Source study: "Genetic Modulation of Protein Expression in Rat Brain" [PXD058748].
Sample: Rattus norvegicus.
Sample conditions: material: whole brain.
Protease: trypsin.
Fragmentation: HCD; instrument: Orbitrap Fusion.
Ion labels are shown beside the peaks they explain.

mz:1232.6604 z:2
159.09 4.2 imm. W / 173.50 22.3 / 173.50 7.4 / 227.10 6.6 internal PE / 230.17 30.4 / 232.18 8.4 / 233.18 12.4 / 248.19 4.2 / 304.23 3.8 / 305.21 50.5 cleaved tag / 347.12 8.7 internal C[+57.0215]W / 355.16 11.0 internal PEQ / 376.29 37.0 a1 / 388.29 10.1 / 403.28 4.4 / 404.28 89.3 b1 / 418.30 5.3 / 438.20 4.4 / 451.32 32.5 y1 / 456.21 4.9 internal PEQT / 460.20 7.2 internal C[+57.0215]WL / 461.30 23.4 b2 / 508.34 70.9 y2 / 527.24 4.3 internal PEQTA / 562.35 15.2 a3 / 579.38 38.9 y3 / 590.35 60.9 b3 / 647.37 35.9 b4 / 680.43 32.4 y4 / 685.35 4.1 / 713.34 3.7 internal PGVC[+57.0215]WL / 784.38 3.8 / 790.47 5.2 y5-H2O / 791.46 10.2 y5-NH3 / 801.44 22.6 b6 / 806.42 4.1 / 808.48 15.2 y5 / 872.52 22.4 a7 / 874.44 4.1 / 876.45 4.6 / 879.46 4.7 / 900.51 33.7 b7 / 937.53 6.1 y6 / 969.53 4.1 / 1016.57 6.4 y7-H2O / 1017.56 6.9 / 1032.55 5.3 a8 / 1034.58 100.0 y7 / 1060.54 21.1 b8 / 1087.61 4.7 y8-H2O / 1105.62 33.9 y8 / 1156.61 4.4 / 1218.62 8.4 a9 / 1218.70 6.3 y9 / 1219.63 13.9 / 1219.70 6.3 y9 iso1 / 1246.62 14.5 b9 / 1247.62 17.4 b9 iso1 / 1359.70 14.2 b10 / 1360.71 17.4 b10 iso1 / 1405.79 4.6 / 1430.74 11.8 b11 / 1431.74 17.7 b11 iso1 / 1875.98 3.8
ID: [+304.2071]-VGEGPGVC[+57.0215]WLAPEQTAGK[+304.2071] (firm)
Elemental formula: C97[13C]14H176N24[15N]4O32S
Error: -0.6 ppm
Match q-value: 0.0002
From protein: Aminopeptidase B (Rnpep, O09175)
Residues: 144-161
Protein's organism: Rattus norvegicus
Neutral mass: 2463.306 Da
Stretches of unproven order: P5-G6